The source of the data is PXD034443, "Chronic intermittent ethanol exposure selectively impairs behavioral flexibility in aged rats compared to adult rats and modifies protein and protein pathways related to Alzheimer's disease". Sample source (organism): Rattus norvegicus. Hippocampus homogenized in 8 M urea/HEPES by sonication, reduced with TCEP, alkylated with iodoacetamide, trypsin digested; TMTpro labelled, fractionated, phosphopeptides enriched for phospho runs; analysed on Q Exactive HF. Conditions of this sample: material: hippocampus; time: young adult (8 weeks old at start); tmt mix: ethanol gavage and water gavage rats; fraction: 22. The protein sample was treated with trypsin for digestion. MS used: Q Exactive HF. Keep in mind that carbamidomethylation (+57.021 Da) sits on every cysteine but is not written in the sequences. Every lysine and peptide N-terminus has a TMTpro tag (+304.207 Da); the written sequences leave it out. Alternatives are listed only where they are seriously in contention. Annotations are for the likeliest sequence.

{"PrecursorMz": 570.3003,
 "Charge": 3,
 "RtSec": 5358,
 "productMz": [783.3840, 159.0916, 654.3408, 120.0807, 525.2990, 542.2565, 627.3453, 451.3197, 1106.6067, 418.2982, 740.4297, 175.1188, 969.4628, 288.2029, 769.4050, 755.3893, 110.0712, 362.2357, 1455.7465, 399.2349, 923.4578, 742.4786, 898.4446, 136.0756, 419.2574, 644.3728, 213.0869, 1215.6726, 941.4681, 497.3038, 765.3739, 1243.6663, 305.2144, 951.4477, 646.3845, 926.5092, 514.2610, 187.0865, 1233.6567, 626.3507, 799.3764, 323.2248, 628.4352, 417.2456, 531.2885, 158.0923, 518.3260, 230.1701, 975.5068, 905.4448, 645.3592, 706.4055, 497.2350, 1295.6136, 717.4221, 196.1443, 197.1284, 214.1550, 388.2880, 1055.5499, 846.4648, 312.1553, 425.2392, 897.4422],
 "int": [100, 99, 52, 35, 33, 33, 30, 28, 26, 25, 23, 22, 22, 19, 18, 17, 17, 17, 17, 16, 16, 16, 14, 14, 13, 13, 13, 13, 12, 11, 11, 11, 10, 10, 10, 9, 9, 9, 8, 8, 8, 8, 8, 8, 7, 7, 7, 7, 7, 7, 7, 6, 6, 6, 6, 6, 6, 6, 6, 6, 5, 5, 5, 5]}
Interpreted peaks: none
Candidate: unidentified
Measured neutral mass: 1707.879 Da